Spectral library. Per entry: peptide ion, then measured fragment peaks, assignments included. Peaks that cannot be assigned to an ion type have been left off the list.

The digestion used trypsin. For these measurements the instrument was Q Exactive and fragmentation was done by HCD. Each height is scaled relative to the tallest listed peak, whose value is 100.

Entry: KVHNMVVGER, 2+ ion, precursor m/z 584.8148
m/z:84.08; i:41; annotation:immonium K-NH3
m/z:110.07; i:19; annotation:immonium H
m/z:175.12; i:39; annotation:y1
m/z:355.20; i:53; annotation:b6++
m/z:361.18; i:8; annotation:y3
m/z:365.23; i:8; annotation:b3
m/z:471.23; i:100; annotation:y8++
m/z:520.77; i:17; annotation:y9++
m/z:559.32; i:8; annotation:y5
m/z:690.35; i:16; annotation:y6
m/z:804.40; i:31; annotation:y7
m/z:941.46; i:20; annotation:y8
P(correct): 99%

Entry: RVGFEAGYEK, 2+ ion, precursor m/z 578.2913
m/z:84.04; i:25; annotation:immonium E-H2O
m/z:84.08; i:48; annotation:immonium K-NH3
m/z:102.06; i:31; annotation:immonium E
m/z:120.08; i:31; annotation:immonium F
m/z:129.10; i:77; annotation:y1-H2O
m/z:130.09; i:49; annotation:y1-NH3
m/z:136.08; i:54; annotation:immonium Y
m/z:147.11; i:100; annotation:y1
m/z:258.14; i:31; annotation:y2-H2O
m/z:276.15; i:20; annotation:y2
m/z:496.24; i:9; annotation:y4
m/z:567.27; i:10; annotation:y5
m/z:569.29; i:30; annotation:precursor-H2O++
m/z:569.78; i:29; annotation:precursor-NH3++
m/z:589.30; i:15; annotation:b5
m/z:717.36; i:38; annotation:b7
m/z:852.43; i:19; annotation:a8
m/z:880.43; i:40; annotation:b8
m/z:981.48; i:16; annotation:a9
m/z:1009.47; i:45; annotation:b9
P(correct): 99%

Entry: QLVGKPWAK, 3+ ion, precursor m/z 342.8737
m/z:72.08; i:76; annotation:immonium V
m/z:84.04; i:10; annotation:immonium Q-NH3
m/z:84.08; i:41; annotation:immonium K-NH3
m/z:86.10; i:100; annotation:immonium L/I
m/z:101.07; i:5; annotation:a1
m/z:129.10; i:67; annotation:y1-H2O
m/z:130.09; i:7; annotation:y1-NH3
m/z:147.11; i:12; annotation:y1
m/z:200.14; i:4; annotation:y2-H2O
m/z:201.12; i:11; annotation:y2-NH3
m/z:214.15; i:7; annotation:a2
m/z:218.15; i:6; annotation:y2
m/z:224.14; i:14; annotation:b2-H2O
m/z:251.14; i:21; annotation:y4++
m/z:336.87; i:24; annotation:precursor-H2O+++
m/z:355.17; i:7; annotation:int(PWA)
m/z:380.23; i:6; annotation:b4-H2O
m/z:393.23; i:15; annotation:y7++
m/z:404.23; i:7; annotation:y3
m/z:440.75; i:4; annotation:b8++
m/z:501.28; i:38; annotation:y4
m/z:686.40; i:11; annotation:y6
P(correct): 99%

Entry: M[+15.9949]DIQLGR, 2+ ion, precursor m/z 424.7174
m/z:84.04; i:5; annotation:immonium Q-NH3
m/z:86.10; i:100; annotation:immonium L/I
m/z:175.12; i:41; annotation:y1
m/z:232.14; i:18; annotation:y2
m/z:263.07; i:20; annotation:b2
m/z:345.22; i:18; annotation:y3
m/z:376.15; i:10; annotation:b3
m/z:392.72; i:32; annotation:precursor-CH4SO++
m/z:456.25; i:5; annotation:y4-NH3
m/z:473.28; i:34; annotation:y4
m/z:586.36; i:14; annotation:y5
m/z:599.29; i:37; annotation:b5-H2O
P(correct): 90%
Other contenders: M[+15.9949]DLQLGR [10%]

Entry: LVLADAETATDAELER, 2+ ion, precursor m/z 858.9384
m/z:157.13; i:8; annotation:int(LA-CO)
m/z:175.12; i:17; annotation:y1
m/z:185.13; i:13; annotation:int(LA)
m/z:185.16; i:61; annotation:a2
m/z:187.07; i:5; annotation:int(AD)
m/z:213.16; i:100; annotation:b2
m/z:258.11; i:4; annotation:int(ADA)
m/z:284.20; i:12; annotation:int(VLA)
m/z:300.15; i:29; annotation:int(LAD)
m/z:304.16; i:7; annotation:y2
m/z:316.11; i:6; annotation:int(DAE)
m/z:326.24; i:44; annotation:b3
m/z:369.28; i:6; annotation:a4
m/z:371.19; i:10; annotation:int(LADA)
m/z:387.15; i:10; annotation:int(ADAE)
m/z:397.28; i:12; annotation:b4
m/z:399.22; i:9; annotation:int(VLAD)
m/z:417.24; i:13; annotation:y3
m/z:494.29; i:5; annotation:b5-H2O
m/z:512.31; i:14; annotation:b5
m/z:546.29; i:8; annotation:y4
m/z:617.32; i:27; annotation:y5
m/z:712.39; i:6; annotation:b7
m/z:732.35; i:20; annotation:y6
m/z:743.85; i:10; annotation:y14-H2O++
m/z:752.86; i:5; annotation:y14++
m/z:795.42; i:7; annotation:b8-H2O
m/z:833.40; i:50; annotation:y7
m/z:849.93; i:6; annotation:precursor-H2O++
m/z:904.43; i:53; annotation:y8
m/z:987.47; i:7; annotation:y9-H2O
m/z:1005.48; i:87; annotation:y9
m/z:1116.51; i:10; annotation:y10-H2O
m/z:1134.52; i:60; annotation:y10
m/z:1205.56; i:46; annotation:y11
m/z:1302.58; i:6; annotation:y12-H2O
m/z:1320.58; i:68; annotation:y12
m/z:1373.61; i:6; annotation:y13-H2O
m/z:1391.62; i:53; annotation:y13
m/z:1504.70; i:32; annotation:y14
P(correct): 99%

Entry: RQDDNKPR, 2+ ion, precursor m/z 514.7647
m/z:84.08; i:11; annotation:immonium K-NH3
m/z:101.07; i:1; annotation:immonium Q
m/z:112.09; i:7; annotation:immonium R-NH3
m/z:157.11; i:13; annotation:y1-H2O
m/z:158.09; i:4; annotation:y1-NH3
m/z:175.12; i:33; annotation:y1
m/z:255.14; i:8; annotation:y2-NH3
m/z:272.17; i:11; annotation:y2
m/z:285.17; i:2; annotation:b2
m/z:400.19; i:14; annotation:b3
m/z:427.71; i:1; annotation:b7++
m/z:428.20; i:2; annotation:y7-NH3++
m/z:505.76; i:22; annotation:precursor-H2O++
m/z:506.25; i:100; annotation:precursor-NH3++
m/z:629.33; i:14; annotation:y5
m/z:744.36; i:5; annotation:y6
m/z:757.36; i:9; annotation:b6
m/z:854.40; i:2; annotation:b7
m/z:872.42; i:9; annotation:y7
P(correct): 98%